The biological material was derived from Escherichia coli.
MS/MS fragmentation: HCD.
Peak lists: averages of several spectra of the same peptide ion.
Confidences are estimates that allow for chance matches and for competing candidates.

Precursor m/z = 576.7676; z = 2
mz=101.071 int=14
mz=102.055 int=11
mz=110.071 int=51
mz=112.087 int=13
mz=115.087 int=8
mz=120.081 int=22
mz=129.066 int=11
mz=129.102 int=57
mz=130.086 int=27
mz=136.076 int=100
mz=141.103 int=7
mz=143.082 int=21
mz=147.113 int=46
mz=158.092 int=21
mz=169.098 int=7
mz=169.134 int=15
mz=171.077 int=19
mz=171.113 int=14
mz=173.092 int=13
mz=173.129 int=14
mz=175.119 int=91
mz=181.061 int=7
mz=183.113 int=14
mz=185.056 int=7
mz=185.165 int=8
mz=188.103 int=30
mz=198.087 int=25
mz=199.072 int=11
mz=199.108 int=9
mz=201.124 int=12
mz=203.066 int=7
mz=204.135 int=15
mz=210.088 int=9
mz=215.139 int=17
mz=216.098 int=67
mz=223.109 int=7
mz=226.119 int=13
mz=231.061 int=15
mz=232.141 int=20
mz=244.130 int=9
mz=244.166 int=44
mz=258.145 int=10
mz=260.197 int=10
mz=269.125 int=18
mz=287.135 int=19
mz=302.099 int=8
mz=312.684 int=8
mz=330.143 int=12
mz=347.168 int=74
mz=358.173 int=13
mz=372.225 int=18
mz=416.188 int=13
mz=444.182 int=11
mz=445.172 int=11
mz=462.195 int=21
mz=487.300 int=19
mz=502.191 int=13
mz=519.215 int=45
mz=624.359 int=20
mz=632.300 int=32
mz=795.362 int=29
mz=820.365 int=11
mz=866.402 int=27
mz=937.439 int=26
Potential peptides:
- NTAAYIGN(+0.98)GDR [0.99]
Elemental formula: C47H73N15O19 | Calculated mass: 1151.5207 Da | Explained intensity: 56% | Protein: Outer membrane porin C (ompC, P06996) | Taxon: Escherichia coli | Order taken from the database: N1-T2, G9-D10
What each peak is:
Imm-Y	136.076
y1+	175.119
y3+	347.168
b2+	216.098
y5+	519.215
y6+	632.300
a2+	188.103
y7+	795.362
y8+	866.402
y9+	937.439
b2-H2O+	198.087
y4+	462.195
y1-NH3+	158.092
AA internal	143.082
b3+	287.135
b3-H2O+	269.125
IG internal	171.113
TAA-H2O internal	226.119
y5-NH3+	502.191
Imm-R-NH3	112.087
b4+	358.173
TA internal	173.092
y3-NH3+	330.143
b2-NH3+	199.072
y4-H2O+	444.182
y4-NH3+	445.172
TAA internal	244.130
AA-CO internal	115.087